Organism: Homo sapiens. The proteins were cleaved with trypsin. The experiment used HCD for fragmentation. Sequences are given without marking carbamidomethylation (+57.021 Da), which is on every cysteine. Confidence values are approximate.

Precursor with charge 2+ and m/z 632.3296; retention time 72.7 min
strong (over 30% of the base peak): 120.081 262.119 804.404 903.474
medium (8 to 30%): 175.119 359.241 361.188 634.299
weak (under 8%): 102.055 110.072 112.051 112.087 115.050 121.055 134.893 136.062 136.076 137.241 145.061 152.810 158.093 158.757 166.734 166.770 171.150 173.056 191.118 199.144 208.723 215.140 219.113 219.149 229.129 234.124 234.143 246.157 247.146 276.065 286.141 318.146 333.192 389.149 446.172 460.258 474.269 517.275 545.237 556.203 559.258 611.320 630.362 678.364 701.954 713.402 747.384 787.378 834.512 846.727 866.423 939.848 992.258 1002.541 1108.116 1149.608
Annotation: 120.081 immonium F, 262.119 b2, 804.404 y7, 903.474 y8, 361.188 b3, 359.241 y3, 175.119 y1, 634.299 y5, 389.149 internal ICD, 1002.541 y9, 747.384 y6, 276.065 internal CD, 234.124 a2, 219.149 internal FV-CO, 333.192 a3, 115.050 b1, 474.269 y4, 246.157 y2, 630.362 b6, 460.258 b4, 171.150 internal VV-CO, 247.146 internal FV, 229.129 y2-NH3, 158.093 y1-NH3, 517.275 b5, 199.144 internal VV, 787.378 y7-NH3, 446.172 internal GICD, 112.087 immonium R-NH3, 1149.608 y10
Candidate peptides: {"[+43.0058]-AFVVGICDLAR": 0.99}
Modified residues: carbamylation on the N-terminus; Formula: C55H90N16O16S; Calculated mass: 1262.6441 Da; Precursor mass error: +0.4 ppm; Backbone bonds with an ion: 10 of 10; Organism: Homo sapiens; Observed mass: 1262.645 Da; Residues the ladder does not order: none